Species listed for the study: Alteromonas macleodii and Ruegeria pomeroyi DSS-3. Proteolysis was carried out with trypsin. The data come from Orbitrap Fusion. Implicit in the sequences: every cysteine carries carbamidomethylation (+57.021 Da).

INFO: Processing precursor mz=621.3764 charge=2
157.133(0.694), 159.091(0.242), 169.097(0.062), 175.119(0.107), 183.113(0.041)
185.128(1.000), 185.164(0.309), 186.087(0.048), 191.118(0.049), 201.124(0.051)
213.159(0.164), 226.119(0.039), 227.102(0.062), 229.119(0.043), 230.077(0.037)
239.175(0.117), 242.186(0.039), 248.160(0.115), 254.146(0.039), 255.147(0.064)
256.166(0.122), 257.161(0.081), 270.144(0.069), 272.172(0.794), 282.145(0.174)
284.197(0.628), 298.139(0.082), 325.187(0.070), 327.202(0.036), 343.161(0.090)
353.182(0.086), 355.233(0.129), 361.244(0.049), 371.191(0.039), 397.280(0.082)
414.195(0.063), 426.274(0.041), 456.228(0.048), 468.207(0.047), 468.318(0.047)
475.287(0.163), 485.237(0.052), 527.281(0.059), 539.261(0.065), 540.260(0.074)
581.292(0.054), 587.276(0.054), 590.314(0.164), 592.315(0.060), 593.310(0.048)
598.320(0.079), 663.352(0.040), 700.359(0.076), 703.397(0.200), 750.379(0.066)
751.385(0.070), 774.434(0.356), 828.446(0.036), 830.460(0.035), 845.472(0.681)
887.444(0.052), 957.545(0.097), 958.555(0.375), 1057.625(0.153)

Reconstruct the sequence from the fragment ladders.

For precursor m/z 621.3764 and charge 2+: neutral mass 1240.738 Da.

Beginning at water plus a proton (19.018), read the y ions from the C-terminus:
y2 248.160: +229.142 = a gap that may be K + T (this step gives no order)
y3 361.244: +113.084 = L/I
y4 475.287: +114.043 = N
y5 590.314: +115.027 = D
y6 703.397: +113.083 = L/I
y7 774.434: +71.037 = A
y8 845.472: +71.038 = A
y9 958.555: +113.083 = L/I
y10 1057.625: +99.070 = V
Between the last y ion and the whole peptide (MH+): 184.12 = a gap that may be A + L/I (this step gives no order)

b ladder, starting at 1.007 for a proton, read from the N-terminus:
b2 185.128: +184.121 = a gap that may be A + L/I (this step gives no order)
b3 284.197: +99.069 = V
b4 397.280: +113.083 = L/I
b5 468.318: +71.038 = A

That gives <gap 184.121>VLAALDNL<gap 229.142>; these steps do not settle the rest. Mass does not tell L from I, so L stands for either.

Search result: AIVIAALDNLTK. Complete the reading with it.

- AI: calculated 184.121, observed 184.121
- TK: calculated 229.143, observed 229.142
Its calculated mass is 1240.739 Da, and the precursor gives 1240.738.

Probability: 99%
Fragment assignments:
m/z 157.13: a_2
m/z 185.13: b_2
m/z 185.16: internal-IV-28
m/z 201.12: internal-LD-28
m/z 213.16: internal-IV
m/z 229.12: internal-LD
m/z 230.08: internal-DN
m/z 248.16: y_2
m/z 256.17: internal-IAA
m/z 284.20: b_3
m/z 343.16: internal-LDN
m/z 355.23: internal-VIAA
m/z 361.24: y_3
m/z 371.19: internal-AALD
m/z 397.28: b_4
m/z 414.20: internal-ALDN
m/z 468.32: b_5
m/z 475.29: y_4
m/z 590.31: y_5
m/z 703.40: y_6
m/z 774.43: y_7
m/z 828.45: y_8-17
m/z 845.47: y_8
m/z 958.56: y_9
m/z 1057.63: y_10